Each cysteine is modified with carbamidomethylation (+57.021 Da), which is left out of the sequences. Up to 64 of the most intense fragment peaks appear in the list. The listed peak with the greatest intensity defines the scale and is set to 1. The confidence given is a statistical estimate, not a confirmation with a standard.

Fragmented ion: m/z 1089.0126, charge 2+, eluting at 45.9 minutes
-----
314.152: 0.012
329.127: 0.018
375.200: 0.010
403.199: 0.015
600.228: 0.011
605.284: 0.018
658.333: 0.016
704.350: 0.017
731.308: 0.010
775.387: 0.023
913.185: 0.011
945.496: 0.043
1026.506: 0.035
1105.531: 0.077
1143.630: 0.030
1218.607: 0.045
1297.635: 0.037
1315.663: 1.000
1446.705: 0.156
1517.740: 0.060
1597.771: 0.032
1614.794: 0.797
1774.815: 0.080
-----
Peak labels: b3-H2O (314.152), internal ACP (329.127), y3 (375.200), b4 (403.199), y5 (605.284), y12++ (658.333), y6 (704.350), b7 (731.308), y7 (775.387), y9 (945.496), y10 (1105.531), y11 (1218.607), y12-H2O (1297.635), y12 (1315.663), y13 (1446.705), y14 (1517.740), y15-NH3 (1597.771), y15 (1614.794), y16 (1774.815)
Best hit: LSMACPAMPLCGLAVTEAER [very high, 99%]
Precursor error: -1.9 ppm
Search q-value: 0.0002
Protein match: assimilatory sulfite reductase (ferredoxin) (PPAR00522_LOCUS3157, A0A7S0UMK6)
Neutral mass: 2176.011 Da
Stretches of unproven order: L1-A4, G12-L13, T16-E17, A18-R20

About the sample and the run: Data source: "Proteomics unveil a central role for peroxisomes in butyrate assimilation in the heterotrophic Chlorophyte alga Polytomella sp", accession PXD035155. This one is from Polytomella sp. SAG 198.80. Experimental condition: strain: SAG 198.80; material: cells; medium: HBP medium with butyrate (1 gC/L); time: exponential growth phase. Digestion of the proteins employed trypsin. Spectra from Q Exactive HF.